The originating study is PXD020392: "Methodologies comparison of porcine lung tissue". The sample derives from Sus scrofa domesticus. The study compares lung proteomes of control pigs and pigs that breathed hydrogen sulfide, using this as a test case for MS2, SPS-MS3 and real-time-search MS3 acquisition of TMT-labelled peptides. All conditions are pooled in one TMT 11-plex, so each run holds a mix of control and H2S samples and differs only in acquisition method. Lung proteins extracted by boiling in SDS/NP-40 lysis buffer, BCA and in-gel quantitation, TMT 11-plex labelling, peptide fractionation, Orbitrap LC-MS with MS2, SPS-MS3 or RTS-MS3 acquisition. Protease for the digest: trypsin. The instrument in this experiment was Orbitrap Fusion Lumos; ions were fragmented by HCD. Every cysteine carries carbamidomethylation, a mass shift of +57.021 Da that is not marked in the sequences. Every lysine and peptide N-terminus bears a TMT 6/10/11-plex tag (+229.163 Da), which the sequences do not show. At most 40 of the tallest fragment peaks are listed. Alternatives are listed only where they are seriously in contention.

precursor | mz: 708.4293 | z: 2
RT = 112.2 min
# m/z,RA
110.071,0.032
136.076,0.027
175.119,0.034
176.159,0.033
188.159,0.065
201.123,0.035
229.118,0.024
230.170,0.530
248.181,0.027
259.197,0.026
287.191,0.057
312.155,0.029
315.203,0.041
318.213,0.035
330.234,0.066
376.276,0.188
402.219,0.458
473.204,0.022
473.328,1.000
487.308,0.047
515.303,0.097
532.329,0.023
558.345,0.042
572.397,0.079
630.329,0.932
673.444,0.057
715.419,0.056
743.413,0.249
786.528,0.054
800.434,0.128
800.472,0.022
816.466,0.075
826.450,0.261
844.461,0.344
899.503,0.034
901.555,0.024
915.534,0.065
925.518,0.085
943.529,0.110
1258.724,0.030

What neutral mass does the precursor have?
1414.844 Da, which is the difference m/z − 1.00728 multiplied by 2.

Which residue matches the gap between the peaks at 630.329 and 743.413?
That is a gap of 113.084, so it matches leucine or isoleucine (L/I) (residue mass 113.084).

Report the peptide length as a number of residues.
Number of residues: 9.

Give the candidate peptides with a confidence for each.
1) GDIDITVPK [very high, 99%]

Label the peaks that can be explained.
- y_2, 473.328
- b_4, 630.329
- tag ion, 230.170
- b_2, 402.219
- b_6, 844.461
- b_6-H2O, 826.450
- b_5, 743.413
- y_1, 376.276
- b_7, 943.529
- b_3, 515.303
- b_7-H2O, 925.518
- y_3, 572.397
- a_6, 816.466
- a_7, 915.534
- y_4, 673.444
- b_1, 287.191
- a_5, 715.419
- y_5, 786.528
- a_3, 487.308
- int(TV), 201.123
- a_1, 259.197
- y_6, 901.555
- int(DI), 229.118

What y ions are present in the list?
y1, y2, y3, y4, y5 and y6.

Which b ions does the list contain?
b1, b2, b3, b4, b5, b6 and b7.

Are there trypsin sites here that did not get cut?
It has none.